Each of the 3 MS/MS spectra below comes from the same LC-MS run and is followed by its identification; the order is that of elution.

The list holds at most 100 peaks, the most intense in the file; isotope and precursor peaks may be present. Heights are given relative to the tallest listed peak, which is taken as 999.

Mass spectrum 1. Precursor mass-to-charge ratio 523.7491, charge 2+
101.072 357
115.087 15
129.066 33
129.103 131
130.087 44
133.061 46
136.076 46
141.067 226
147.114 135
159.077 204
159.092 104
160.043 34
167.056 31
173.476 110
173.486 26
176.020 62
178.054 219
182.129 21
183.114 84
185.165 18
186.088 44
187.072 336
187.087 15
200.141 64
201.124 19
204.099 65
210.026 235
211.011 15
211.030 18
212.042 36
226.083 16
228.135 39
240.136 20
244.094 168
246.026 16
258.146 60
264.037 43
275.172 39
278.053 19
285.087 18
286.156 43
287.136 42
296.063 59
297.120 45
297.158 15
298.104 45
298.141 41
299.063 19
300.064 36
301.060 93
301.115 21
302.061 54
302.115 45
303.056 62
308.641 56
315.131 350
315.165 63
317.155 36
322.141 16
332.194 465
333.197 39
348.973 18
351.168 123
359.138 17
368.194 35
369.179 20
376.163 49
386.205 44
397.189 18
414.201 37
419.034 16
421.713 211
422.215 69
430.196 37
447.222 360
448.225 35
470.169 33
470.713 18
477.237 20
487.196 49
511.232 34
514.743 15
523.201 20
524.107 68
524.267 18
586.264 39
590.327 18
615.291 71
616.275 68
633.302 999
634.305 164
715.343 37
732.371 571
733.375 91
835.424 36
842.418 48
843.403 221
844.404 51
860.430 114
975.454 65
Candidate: ADQVWDGQK - near certain
Mods: none
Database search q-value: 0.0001
Order taken from the database: none
Explained peaks: y5 at 633.302 | y6 at 732.371 | y3 at 332.194 | y4 at 447.222 | imm Q at 101.072 | b3 at 315.131 | b2 at 187.072 | y7-NH3 at 843.403 | y7-H2O++ at 421.713 | a2 at 159.077 | int DQ at 244.094 | y5 M+1 at 634.305 | y1 at 147.114 | y1-H2O at 129.103 | y7 at 860.430 | imm W at 159.092 | y6 M+1 at 733.375 | y5-H2O at 615.291 | y7-H2O++ M+1 at 422.215 | y5-NH3 at 616.275 | y8 at 975.454 | int QV-CO at 200.141 | y3-NH3 at 315.165 | y2-NH3 at 258.146 | y5-NH3++ at 308.641 | y7-NH3 M+1 at 844.404 | int WDGQ at 487.196 | y7-H2O at 842.418 | int WD at 302.115 | b3-H2O at 297.120 | b3-NH3 at 298.104 | a4 at 386.205 | int GQ at 186.088 | y1-NH3 at 130.087 | int VW at 286.156 | a3 at 287.136 | y3 M+1 at 333.197 | y2 at 275.172 | int QV at 228.135 | y4-NH3 at 430.196 | b4 at 414.201 | y6-NH3 at 715.343 | y5++ at 317.155 | y4 M+1 at 448.225 | int DGQ at 301.115 | int WDG at 359.138 | precursor-H2O++ at 514.743

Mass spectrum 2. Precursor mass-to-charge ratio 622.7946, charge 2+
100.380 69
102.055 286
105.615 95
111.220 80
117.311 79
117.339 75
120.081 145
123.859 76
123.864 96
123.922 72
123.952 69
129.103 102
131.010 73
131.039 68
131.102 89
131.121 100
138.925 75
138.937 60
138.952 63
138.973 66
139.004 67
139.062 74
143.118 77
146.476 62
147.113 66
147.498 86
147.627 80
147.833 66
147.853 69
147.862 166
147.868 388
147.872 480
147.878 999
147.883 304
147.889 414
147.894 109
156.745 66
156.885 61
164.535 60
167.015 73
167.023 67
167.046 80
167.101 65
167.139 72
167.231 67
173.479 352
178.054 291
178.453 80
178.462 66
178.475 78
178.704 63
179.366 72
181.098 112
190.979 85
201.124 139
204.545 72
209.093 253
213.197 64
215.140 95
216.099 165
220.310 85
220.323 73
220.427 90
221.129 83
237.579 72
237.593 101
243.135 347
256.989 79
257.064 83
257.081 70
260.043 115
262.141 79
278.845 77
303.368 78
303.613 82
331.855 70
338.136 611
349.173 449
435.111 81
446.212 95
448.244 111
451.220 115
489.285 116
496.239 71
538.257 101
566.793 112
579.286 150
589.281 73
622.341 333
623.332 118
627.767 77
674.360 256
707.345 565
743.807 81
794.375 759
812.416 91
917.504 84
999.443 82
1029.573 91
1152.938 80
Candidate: (-17.03)-QPELSGAMVSDK - near certain
Mods: cyclisation to pyroglutamate on the N-terminus
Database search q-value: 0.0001
Order taken from the database: Q1-P2, G6-A7
Explained peaks: y8 at 794.375 | b3 at 338.136 | y7 at 707.345 | y3 at 349.173 | imm E at 102.055 | b2 at 209.093 | int SGA at 216.099 | y5 at 579.286 | b4 at 451.220 | a2 at 181.098 | y4 at 448.244 | y1-H2O at 129.103 | b5 at 538.257 | y2 at 262.141 | y1 at 147.113

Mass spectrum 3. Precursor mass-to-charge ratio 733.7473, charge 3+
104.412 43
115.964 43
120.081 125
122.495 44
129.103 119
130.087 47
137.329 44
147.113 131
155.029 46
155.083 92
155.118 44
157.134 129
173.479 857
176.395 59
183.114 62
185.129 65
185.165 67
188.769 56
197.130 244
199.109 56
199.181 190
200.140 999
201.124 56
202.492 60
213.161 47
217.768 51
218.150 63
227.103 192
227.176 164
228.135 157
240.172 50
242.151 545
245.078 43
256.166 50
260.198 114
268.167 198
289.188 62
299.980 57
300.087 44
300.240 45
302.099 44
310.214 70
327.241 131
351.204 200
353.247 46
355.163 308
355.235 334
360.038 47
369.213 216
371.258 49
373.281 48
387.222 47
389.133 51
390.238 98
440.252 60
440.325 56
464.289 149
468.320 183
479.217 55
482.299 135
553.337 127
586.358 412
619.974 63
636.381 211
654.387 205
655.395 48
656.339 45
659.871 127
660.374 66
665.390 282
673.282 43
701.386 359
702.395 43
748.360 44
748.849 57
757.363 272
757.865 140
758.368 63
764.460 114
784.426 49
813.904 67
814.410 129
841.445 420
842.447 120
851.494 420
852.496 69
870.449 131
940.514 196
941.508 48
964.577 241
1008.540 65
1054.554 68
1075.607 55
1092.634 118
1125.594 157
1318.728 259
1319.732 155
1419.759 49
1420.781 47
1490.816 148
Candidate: NIPGITIATPEQLSVYEILK - near certain
Mods: none
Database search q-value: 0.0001
Order taken from the database: N1-I2, P3-I7, A8-T9, P10-E11, Y16-E17
Explained peaks: a2 at 200.140 | y7 at 851.494 | y12-H2O++ at 701.386 | int PEQ at 355.163 | y5 at 665.390 | y11 at 1318.728 | y8 at 964.577 | int PGIT at 369.213 | int IPG at 268.167 | b2 at 228.135 | y11 M+1 at 1319.732 | y13 at 1490.816 | int PGITI at 482.299 | y1 at 147.113 | y11++ at 659.871 | int PGITIA at 553.337 | y1-H2O at 129.103 | y9 at 1092.634 | y2 at 260.198 | y6 at 764.460 | y7 M+1 at 852.496 | y11++ M+1 at 660.374 | y9-NH3 at 1075.607 | int SVYE at 479.217 | y3 at 373.281 | y1-NH3 at 130.087

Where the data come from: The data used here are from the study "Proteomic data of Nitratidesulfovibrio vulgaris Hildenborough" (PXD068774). The sample was taken from Nitratidesulfovibrio vulgaris str. Hildenborough. The study examines how the sulfonamide antibiotic sulfamethoxazole (SMX) affects the physiology and proteome of the sulfate-reducing bacterium Nitratidesulfovibrio vulgaris Hildenborough, which transforms SMX anaerobically. Triplicate cultures grown on hydrogen plus acetate with sulfate, with or without 100 µM SMX, and SMX cultures grown with lactate and sulfate were harvested in stationary phase for label-free shotgun proteomics. Sample details: strain: Hildenborough DSM 644; material: whole cell pellet; treatment: no sulfamethoxazole; dose: 0 µM; medium: hydrogen, acetate, sulfate; time: day 31, late stationary phase; extract: tryptic digest of crude extract. Protein cleavage by trypsin. Fragment spectra were generated by HCD and measured on Orbitrap Fusion.